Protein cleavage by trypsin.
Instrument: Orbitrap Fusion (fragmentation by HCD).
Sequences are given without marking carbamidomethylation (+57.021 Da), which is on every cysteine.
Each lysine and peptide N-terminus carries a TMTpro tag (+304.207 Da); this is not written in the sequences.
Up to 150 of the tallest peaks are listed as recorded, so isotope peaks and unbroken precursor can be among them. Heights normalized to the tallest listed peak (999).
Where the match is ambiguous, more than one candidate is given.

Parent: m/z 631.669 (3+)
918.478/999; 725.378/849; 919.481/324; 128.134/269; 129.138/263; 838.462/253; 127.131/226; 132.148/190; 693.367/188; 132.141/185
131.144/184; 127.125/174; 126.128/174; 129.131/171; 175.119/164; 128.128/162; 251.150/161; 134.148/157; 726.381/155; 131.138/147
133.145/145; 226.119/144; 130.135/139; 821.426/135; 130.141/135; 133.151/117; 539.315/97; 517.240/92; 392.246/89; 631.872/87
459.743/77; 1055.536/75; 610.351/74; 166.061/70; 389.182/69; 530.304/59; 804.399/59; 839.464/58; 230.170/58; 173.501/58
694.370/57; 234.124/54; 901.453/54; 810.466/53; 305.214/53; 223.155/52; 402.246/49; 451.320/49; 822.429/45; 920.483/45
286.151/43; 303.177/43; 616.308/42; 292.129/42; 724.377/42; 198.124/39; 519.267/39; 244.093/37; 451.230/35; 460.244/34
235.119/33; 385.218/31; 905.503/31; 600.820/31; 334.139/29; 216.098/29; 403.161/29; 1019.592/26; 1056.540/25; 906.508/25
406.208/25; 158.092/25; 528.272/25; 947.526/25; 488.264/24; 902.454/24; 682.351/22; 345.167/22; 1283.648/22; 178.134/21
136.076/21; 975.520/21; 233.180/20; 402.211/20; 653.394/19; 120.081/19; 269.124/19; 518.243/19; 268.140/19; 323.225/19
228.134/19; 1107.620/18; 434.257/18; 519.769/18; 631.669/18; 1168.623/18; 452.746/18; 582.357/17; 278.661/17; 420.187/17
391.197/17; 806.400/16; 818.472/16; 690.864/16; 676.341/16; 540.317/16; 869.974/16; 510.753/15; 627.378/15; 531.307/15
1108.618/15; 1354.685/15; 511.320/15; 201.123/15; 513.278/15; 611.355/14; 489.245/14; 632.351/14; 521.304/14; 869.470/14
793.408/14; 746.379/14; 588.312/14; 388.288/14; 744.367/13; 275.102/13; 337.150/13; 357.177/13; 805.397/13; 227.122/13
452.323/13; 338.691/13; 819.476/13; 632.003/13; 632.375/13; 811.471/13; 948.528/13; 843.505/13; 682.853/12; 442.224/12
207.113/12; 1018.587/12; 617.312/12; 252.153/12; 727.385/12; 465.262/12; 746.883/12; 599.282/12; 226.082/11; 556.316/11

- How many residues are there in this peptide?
  The peptide is 13 residues long.

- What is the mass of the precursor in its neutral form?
  The value is 1891.985 Da, the product of (m/z − 1.00728) and 3.

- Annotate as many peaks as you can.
  imm. F 120.081 | reporter ion 126.128 | reporter ion 127.125 | reporter ion 127.131 | reporter ion 128.128 | reporter ion 128.134 | reporter ion 129.131 | reporter ion 129.138 | reporter ion 130.135 | reporter ion 130.141 | reporter ion 131.138 | reporter ion 131.144 | reporter ion 132.141 | reporter ion 132.148 | reporter ion 133.145 | reporter ion 133.151 | reporter ion 134.148 | imm. Y 136.076 | y1-NH3 158.092 | y1 175.119 | internal PQ-CO 198.124 | internal LH-CO 223.155 | internal PQ 226.119 | internal PQ 13C 227.122 | internal QV 228.134 | internal HP 235.119 | internal LH 251.150 | internal LH 13C 252.153 | y2-NH3 286.151 | internal QY 292.129 | y2 303.177 | cleaved tag 305.214 | internal FAD 334.139 | y3-NH3 385.218 | internal PQY 389.182 | internal YQV 391.197 | b1 392.246 | y3 402.246 | internal QYQ 420.187 | y7-NH3²⁺ 451.230 | y7²⁺ 459.743 | y7²⁺ 13C 460.244 | b6²⁺ 488.264 | a2 511.320 | y4-NH3 513.278 | internal PQYQ 517.240 | internal PQYQ 13C 518.243 | b2-H2O 521.304 | y8²⁺ 528.272 | y4 530.304 | y4 13C 531.307 | b2 539.315 | b2 13C 540.317 | a3 582.357 | b8²⁺ 600.820 | b3 610.351 | b3 13C 611.355 | internal PQYQV 616.308 | internal PQYQV 13C 617.312 | prec³⁺ 631.669 | prec³⁺ 13C 632.003 | y5-NH3 676.341 | b9²⁺ 682.351 | b9²⁺ 13C 682.853 | y5 693.367 | y5 13C 694.370 | b4 725.378 | b4 13C 726.381 | b4 13C2 727.385 | internal PQYQVQ 744.367 | b10²⁺ 746.379 | b10²⁺ 13C 746.883 | y6-NH3 804.399 | y6-NH3 13C 805.397 | a5 810.466 | a5 13C 811.471 | y6 821.426 | y6 13C 822.429 | b5 838.462 | b5 13C 839.464 | y7-NH3 901.453 | y7-NH3 13C 902.454 | y7 918.478 | y7 13C 919.481 | y7 13C2 920.483 | a6 947.526 | a6 13C 948.528 | b6 975.520 | y8 1055.536 | y8 13C 1056.540 | y9 1168.623 | y10 1283.648 | y11 1354.685

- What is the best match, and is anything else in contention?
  {"SFADLHPQYQVQR": "confident"}

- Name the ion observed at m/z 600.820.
  Assignment for m/z 600.820: b8²⁺, i.e. the first 8 residues (SFADLHPQ), charge 2+.

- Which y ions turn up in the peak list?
  y1, y2, y3, y4, y5, y6, y7, y8, y9, y10 and y11.

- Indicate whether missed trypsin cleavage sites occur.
  No missed cleavages.